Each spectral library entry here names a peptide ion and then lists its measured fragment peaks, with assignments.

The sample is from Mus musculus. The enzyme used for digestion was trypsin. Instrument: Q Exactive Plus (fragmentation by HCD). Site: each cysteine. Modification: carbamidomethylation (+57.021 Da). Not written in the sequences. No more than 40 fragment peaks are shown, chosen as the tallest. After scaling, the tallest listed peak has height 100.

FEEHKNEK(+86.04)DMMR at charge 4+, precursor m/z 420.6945
  102.055|3 imm. E
  103.055|4
  104.053|4 imm. M
  110.072|18 imm. H
  116.071|2
  120.081|100 imm. F
  129.103|11
  136.076|3
  152.107|25
  158.093|4 y1-NH3+
  170.118|7
  174.071|4
  175.120|20 y1+
  187.145|2
  219.081|2
  221.104|4
  231.098|2
  249.098|3 internal EH-H2O
  249.125|10 a2+
  266.161|4 internal HK
  267.110|4 internal EH
  277.120|4 b2+
  289.134|7 y2-NH3+
  306.160|25 y2+
  308.159|2
  378.142|5
  437.201|22 y3+
  506.235|3
  509.249|3 internal EHKN
  526.266|2
  552.228|21 y4+
  562.215|2
  579.264|2
  620.284|3
  748.346|3 y5-H2O+
  749.333|3 y5-NH3+
  766.357|4 y5+
  767.344|3 b6-H2O+
  914.404|2 b7+
  1009.439|3 y7+
Assignment confidence: good, 90%